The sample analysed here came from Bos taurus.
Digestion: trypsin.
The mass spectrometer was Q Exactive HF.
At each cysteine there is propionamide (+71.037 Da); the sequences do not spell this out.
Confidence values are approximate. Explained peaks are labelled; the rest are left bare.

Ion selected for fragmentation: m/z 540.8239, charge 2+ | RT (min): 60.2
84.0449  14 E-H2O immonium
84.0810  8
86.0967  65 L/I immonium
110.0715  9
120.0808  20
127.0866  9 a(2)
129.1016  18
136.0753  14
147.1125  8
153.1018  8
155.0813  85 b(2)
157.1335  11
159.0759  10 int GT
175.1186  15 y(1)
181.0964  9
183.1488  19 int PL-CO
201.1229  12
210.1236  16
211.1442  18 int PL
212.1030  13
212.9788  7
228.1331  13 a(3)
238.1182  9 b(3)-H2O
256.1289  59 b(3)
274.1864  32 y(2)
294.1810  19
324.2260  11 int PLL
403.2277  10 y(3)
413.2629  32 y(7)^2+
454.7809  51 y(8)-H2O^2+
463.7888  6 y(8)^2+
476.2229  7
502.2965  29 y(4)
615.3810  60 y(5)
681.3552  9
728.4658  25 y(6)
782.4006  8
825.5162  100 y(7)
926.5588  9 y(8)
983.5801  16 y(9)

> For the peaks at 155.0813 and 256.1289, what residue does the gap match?
The gap comes to 101.0476. The residue that fits is threonine (T), residue mass 101.0477.

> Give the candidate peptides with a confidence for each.
PGTPLLVEVR [99%]

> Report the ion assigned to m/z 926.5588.
That peak, m/z 926.5588, is y(8): the last 8 residues (TPLLVEVR), charge 1+.

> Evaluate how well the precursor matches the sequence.
The computed m/z is 540.8242; the error is therefore -0.6 ppm.

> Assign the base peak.
m/z 825.5162 is due to y(7), that is, the last 7 residues (PLLVEVR), charge 1+.